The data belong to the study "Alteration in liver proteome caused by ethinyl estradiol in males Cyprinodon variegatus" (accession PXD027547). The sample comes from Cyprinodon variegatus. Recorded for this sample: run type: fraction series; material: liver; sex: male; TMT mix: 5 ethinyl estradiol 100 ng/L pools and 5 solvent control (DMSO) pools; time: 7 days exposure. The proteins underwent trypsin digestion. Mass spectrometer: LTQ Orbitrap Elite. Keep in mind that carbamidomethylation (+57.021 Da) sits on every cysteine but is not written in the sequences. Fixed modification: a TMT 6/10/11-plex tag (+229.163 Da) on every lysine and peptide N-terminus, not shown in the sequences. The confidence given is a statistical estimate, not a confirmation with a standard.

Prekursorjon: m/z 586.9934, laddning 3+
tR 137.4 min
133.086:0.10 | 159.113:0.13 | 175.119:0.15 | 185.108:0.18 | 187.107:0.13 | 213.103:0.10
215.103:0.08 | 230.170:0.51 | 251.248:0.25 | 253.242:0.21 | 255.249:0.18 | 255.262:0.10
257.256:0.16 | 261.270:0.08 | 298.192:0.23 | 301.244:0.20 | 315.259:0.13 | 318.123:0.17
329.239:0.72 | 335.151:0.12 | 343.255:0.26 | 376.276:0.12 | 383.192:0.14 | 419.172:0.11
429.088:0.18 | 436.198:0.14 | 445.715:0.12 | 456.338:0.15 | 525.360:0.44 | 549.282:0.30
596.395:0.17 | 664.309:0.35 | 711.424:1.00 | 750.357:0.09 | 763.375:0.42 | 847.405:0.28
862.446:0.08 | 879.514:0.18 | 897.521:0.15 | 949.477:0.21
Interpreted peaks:
  175.119 y1 +R
  335.151 y2 +C
  436.198 y3 +T
  549.282 y4 +L
  664.309 y5 +D
  763.375 y6 +V
  862.446 y7 +V
  949.477 y8 +S
  329.239 b1 +V
  525.360 b3 +PV
  596.395 b4 +A
  711.424 b5 +D
  897.521 b7 +VS
  318.123 y2-NH3
  419.172 y3-NH3
  879.514 b7-H2O
  301.244 a1
  159.113 internal-VS-CO
  187.107 internal-VS
  215.103 internal-DV
  383.192 internal-PVAD
  230.170 intact tag
Peptide matches:
  VPVADVSVVDLTCR - confident
Molecular formula: C73[13C]4H132N19[15N]O24S | Calculated mass: 1757.9549 Da | Matched intensity: 67% | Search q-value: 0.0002